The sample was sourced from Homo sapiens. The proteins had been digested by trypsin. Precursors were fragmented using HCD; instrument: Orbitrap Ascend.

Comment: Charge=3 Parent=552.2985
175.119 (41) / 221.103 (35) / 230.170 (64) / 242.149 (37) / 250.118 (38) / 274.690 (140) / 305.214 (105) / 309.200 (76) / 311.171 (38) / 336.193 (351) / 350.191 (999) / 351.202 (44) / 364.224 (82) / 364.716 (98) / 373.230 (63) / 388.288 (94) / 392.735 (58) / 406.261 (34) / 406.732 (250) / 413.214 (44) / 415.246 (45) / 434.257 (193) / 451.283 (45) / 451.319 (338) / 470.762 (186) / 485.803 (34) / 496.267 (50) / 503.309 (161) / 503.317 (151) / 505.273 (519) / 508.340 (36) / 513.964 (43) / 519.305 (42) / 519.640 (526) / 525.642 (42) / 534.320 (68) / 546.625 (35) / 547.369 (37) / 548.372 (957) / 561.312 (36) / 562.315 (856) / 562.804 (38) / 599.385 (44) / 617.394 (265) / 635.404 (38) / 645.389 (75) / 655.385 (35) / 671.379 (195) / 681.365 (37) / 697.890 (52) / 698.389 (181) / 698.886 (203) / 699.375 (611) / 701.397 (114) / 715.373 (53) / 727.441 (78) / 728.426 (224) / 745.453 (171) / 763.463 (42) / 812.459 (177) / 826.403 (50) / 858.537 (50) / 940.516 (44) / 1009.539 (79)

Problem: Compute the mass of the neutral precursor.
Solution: Neutral mass: 1653.874 Da; formula: (m/z − 1.00728) × 3.

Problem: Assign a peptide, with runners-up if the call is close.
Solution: [TMTpro]-EQHLQS[Phospho]PK[TMTpro] (confidence 0.99)

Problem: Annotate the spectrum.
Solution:
- y1+, 451.32
- y2+, 548.37
- y2++, 274.69
- y3+, 715.37
- b1+, 434.26
- b2+, 562.32
- b3+, 699.38
- b3++, 350.19
- b4+, 812.46
- b4++, 406.73
- b5+, 940.52
- b5++, 470.76
- y3-H3PO4+, 617.39
- y3-H3PO4++, 309.20
- y4-H3PO4+, 745.45
- y4-NH3+, 826.40
- y4-H3PO4++, 373.23
- y4-H2O++, 413.21
- y5-H3PO4+, 858.54
- b3-H2O+, 681.37
- b6-H3PO4+, 1009.54
- b6-H3PO4++, 505.27
- a1+, 406.26
- a2+, 534.32
- a3+, 671.38
- prec-H3PO4+++, 519.64
- prec-NH3+++, 546.63
- int LQ, 242.15
- intact tag, 305.21

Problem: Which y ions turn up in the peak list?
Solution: y1, y2 and y3.